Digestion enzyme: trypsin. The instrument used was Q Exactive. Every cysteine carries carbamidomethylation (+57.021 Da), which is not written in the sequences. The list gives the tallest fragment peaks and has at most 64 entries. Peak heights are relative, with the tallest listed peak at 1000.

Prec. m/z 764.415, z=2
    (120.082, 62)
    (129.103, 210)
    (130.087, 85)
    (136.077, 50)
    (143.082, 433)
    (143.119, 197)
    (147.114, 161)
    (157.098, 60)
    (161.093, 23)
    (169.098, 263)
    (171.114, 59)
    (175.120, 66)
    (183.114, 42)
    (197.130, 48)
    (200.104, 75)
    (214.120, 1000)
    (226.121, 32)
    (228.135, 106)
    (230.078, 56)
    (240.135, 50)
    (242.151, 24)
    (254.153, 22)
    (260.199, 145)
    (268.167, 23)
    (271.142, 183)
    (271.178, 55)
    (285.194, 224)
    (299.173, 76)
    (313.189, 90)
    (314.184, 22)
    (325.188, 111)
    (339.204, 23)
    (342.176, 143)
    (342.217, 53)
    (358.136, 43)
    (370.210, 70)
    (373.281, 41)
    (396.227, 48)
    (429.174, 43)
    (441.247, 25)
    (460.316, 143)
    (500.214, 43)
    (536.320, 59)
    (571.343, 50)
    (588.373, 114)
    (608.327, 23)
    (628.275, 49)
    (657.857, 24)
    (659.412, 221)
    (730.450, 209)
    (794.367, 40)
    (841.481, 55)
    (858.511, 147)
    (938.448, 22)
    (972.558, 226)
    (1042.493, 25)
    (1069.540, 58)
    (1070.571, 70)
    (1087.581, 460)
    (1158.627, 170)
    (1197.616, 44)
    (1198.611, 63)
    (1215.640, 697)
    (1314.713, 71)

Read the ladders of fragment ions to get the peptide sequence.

Since the precursor at m/z 764.415 has charge 2+, its neutral mass is 1526.815 Da.

Start at 19.018 (water plus a proton) and follow the y series from the C-terminus:
y1 147.114: +128.096 = K
y2 260.199: +113.085 = L/I
y3 373.281: +113.082 = L/I
y4 460.316: +87.035 = S
y5 588.373: +128.057 = Q
y6 659.412: +71.039 = A
y7 730.450: +71.038 = A
y8 858.511: +128.061 = Q
y9 972.558: +114.047 = N
y10 1087.581: +115.023 = perhaps D
y11 1158.627: +71.046 = A
y12 1215.640: +57.013 = G
y13 1314.713: +99.073 = V
Gap between the last y ion and the whole peptide (MH+): 213.11 = a gap that could be G + R, or N + V

b fragments, read from the N-terminus, starting with one proton (1.007):
b2 143.082: +142.075 = perhaps A + A
b3 214.120: +71.038 = A
b4 313.189: +99.069 = V
b5 370.210: +57.021 = G
b6 441.247: +71.037 = A

Result: [142.075]AVGA[115.023]NQAAQSLLK, incomplete where a mass is shown. L stands for leucine or isoleucine, which have the same mass.

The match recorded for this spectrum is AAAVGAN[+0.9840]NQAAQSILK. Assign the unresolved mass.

Gap 142.075 -> AA (142.074)
Gap 115.023 -> N[+0.9840] (115.027)
Calculated mass 1526.805 Da; observed 1526.815 Da.

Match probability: 0.95
Annotated peaks: 214.12 is b3; 1215.64 is y12; 1087.58 is y10; 143.08 is b2; 972.56 is y9; 285.19 is a4; 659.41 is y6; 129.10 is y1-H2O; 730.45 is y7; 143.12 is internal AV-CO; 271.14 is internal QAA; 1158.63 is y11; 147.11 is y1; 858.51 is y8; 260.20 is y2; 460.32 is y4; 588.37 is y5; 228.14 is internal AVG; 313.19 is b4; 130.09 is y1-NH3; 299.17 is internal AAVG; 200.10 is internal QA; 1314.71 is y13; 370.21 is b5; 1198.61 is y12-NH3; 157.10 is internal VG; 171.11 is internal AV; 230.08 is internal N[+0.9840]N; 841.48 is y8-NH3; 342.22 is a5; 571.34 is y5-NH3; 1197.62 is y12-H2O; 429.17 is internal AN[+0.9840]NQ; 358.14 is internal N[+0.9840]NQ; 373.28 is y3; 441.25 is b6; 657.86 is y13++; 242.15 is internal AAV; 608.33 is y12++